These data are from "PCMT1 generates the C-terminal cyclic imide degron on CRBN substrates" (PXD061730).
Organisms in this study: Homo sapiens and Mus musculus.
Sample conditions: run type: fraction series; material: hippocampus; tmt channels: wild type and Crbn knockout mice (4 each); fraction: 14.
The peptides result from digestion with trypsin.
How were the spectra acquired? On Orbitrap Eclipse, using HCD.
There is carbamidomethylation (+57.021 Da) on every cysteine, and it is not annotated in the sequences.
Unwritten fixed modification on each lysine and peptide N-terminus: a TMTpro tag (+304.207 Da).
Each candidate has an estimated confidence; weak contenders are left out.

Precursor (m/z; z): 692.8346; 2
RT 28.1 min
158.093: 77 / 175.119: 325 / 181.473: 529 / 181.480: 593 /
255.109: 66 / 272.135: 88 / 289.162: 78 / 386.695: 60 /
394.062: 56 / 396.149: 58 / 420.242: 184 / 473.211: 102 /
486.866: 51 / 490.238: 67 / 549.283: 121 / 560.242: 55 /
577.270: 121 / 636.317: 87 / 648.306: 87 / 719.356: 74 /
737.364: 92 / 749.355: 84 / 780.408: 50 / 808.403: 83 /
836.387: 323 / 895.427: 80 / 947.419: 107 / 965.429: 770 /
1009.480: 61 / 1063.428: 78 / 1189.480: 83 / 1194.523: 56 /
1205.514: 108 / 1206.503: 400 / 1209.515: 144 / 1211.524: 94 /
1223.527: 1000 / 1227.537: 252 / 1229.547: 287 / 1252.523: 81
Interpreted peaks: y1 +R 175.119, y2 +N 289.162, y4 +NS 490.238, y5 +S 577.270, y6 +A 648.306, y7 +T 749.355, y8 +S 836.387, y9 +E 965.429, b1 +D 420.242, b2 +E 549.283, b3 +S 636.317, b4 +T 737.364, b5 +A 808.403, b6 +S 895.427, b7 +N 1009.480, y1-NH3 158.093, y2-NH3 272.135, y4-NH3 473.211, y5-NH3 560.242, y9-H2O 947.419, b4-H2O 719.356, a5 780.408
What it could be:
  DESTASNSNR - secure
Modified residues: only the fixed ones; Chemical formula: C47[13C]7H90N16[15N]2O24; Monoisotopic mass: 1383.6551 Da; Observed mass: 1383.655 Da; Residues the ladder does not order: none